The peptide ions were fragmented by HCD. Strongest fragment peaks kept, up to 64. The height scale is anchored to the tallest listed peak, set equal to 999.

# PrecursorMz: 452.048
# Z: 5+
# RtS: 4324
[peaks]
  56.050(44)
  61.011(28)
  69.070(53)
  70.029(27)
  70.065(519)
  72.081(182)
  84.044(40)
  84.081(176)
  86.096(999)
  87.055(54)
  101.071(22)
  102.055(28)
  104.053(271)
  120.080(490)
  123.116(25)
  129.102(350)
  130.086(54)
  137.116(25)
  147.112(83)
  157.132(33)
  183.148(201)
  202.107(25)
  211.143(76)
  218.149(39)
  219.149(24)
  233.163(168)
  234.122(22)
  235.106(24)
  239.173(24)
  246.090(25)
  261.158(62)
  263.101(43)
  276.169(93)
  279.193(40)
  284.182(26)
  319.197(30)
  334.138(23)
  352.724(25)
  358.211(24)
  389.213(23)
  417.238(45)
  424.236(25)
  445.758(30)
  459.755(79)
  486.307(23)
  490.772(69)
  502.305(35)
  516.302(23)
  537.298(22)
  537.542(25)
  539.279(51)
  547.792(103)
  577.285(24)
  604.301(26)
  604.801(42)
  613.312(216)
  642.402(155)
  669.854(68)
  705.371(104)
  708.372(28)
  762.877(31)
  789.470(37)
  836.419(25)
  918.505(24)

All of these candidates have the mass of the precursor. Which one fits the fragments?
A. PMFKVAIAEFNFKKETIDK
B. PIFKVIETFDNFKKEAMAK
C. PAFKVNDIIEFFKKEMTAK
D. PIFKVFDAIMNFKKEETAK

Candidate D, PIFKVFDAIMNFKKEETAK. b and y ions matched: 1 for A, 6 for B, 3 for C and 18 for D.

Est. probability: 99%
Fragment matches: 147.112 y1 | 218.149 y2 | 319.197 y3 | 577.285 y5 | 705.371 y6 | 417.238 y7++ | 490.772 y8++ | 547.792 y9++ | 613.312 y10++ | 669.854 y11++ | 836.419 y14++ | 211.143 b2 | 358.211 b3 | 486.307 b4 | 424.236 b7++ | 918.505 b8 | 459.755 b8++ | 516.302 b9++ | 129.102 y1-H2O | 130.086 y1-NH3 | 539.279 y9-NH3++ | 604.301 y10-H2O++ | 604.801 y10-NH3++ | 284.182 b5-H2O++ | 183.148 a2 | 233.163 int(IF-CO) | 235.106 int(FD-CO) | 246.090 int(MN) | 261.158 int(IF) | 263.101 int(FD) | 276.169 int(FK) | 334.138 int(FDA) | 70.065 imm. P | 72.081 imm. V | 84.044 imm. E-H2O | 84.081 imm. K-NH3 | 86.096 imm. L/I | 87.055 imm. N | 102.055 imm. E | 104.053 imm. M | 120.080 imm. F